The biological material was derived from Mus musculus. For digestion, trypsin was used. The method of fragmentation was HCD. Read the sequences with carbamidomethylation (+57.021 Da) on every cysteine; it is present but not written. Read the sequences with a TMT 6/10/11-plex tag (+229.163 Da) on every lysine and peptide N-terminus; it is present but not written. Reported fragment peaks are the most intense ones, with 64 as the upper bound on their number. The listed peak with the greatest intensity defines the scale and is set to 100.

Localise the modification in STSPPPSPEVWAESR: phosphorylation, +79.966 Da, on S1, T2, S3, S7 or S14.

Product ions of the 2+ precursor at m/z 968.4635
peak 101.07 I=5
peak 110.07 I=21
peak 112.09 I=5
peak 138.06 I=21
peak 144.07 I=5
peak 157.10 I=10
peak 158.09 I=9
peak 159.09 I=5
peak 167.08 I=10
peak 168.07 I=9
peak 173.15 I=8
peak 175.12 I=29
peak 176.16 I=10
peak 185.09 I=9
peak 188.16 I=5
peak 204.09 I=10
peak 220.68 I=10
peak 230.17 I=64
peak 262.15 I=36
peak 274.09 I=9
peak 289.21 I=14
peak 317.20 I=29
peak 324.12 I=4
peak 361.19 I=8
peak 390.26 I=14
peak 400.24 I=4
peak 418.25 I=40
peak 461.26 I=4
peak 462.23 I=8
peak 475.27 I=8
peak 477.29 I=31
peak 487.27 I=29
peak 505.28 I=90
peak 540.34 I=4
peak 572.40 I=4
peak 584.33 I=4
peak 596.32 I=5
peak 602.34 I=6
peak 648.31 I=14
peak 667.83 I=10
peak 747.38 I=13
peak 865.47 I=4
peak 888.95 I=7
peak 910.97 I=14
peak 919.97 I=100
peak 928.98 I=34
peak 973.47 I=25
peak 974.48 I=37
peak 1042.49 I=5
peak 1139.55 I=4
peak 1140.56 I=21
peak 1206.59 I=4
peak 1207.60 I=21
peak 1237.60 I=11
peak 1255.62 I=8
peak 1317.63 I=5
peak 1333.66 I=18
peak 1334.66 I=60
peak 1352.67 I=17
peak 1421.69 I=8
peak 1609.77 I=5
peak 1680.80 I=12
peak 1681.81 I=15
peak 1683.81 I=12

The site turns out to be S7: STSPPPS(ph)PEVWAESR. The observation of b3 at 505.28 and b4 at 602.34 is consistent with S7 and inconsistent with S3. The modification must be on S7, not on T2, to fit b2 at 418.25, b3 at 505.28 and b4 at 602.34. The modification must be on S7, not on S1, to fit b1 at 317.20, b2 at 418.25 and b3 at 505.28.

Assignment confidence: confident
Ions assigned: 175.12 is y1 | 262.15 is y2 | 462.23 is y4 | 648.31 is y5 | 747.38 is y6 | 973.47 is y8 | 317.20 is b1 | 418.25 is b2 | 505.28 is b3 | 602.34 is b4 | 158.09 is y1-NH3 | 1139.55 is y10-H3PO4 | 1333.66 is y12-H3PO4 | 400.24 is b2-H2O | 487.27 is b3-H2O | 584.33 is b4-H2O | 865.47 is b7-H3PO4 | 1042.49 is b8-H2O | 289.21 is a1 | 390.26 is a2 | 477.29 is a3 | 157.10 is int SP-CO | 167.08 is int SP-H2O | 185.09 is int SP | 112.09 is imm(R-NH3) | 159.09 is imm(W) | 230.17 is cleaved tag